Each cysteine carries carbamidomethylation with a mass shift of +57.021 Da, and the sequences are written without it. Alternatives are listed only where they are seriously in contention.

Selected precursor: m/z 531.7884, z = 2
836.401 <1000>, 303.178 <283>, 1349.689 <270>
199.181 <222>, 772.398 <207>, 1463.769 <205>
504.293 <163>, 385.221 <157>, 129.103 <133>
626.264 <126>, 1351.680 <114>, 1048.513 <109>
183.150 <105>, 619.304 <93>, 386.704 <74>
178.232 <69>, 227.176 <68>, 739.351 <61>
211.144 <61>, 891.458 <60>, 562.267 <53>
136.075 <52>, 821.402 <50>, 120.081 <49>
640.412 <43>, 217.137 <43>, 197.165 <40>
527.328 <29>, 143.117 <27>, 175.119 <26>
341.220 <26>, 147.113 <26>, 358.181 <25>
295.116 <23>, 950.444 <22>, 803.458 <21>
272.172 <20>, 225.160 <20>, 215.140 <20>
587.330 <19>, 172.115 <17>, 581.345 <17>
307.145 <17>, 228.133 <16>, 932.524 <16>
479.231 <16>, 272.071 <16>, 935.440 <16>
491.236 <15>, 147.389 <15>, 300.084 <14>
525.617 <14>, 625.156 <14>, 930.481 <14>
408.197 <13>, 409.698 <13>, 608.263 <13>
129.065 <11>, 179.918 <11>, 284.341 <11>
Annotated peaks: y1 +K 147.113; y2 +C 307.145; y3 +T 408.197; y4 +A 479.231; y5 +M[Oxidation] 626.264; y6 +I 739.351; y7 +P 836.401; b2 +LL 227.176; y1-H2O 129.103; y5-CH4SO 562.267; y5-H2O 608.263; y7-H2O(2+) 409.698; a2 199.181; internal PIM[Oxidation] 358.181
Assignment: LLPIM[Oxidation]ATCK
Probability correct: 99%
Modified residues: oxidation on M5 | Molecular formula: C46H83N11O13S2 | Matched intensity: 40% | Stretches of unproven order: none

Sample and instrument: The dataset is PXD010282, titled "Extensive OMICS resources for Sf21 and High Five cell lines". The study's record names Spodoptera frugiperda and Trichoplusia ni. Experimental condition: strain: High Five; material: cells; extract: tryptic peptides, high pH reversed-phase prefractionated; method: MaxQuant Andromeda peak list, HCD FTMS. Enzyme: trypsin. Multiply charged fragments may be listed at their singly charged m/z, since the data were charge-deconvoluted.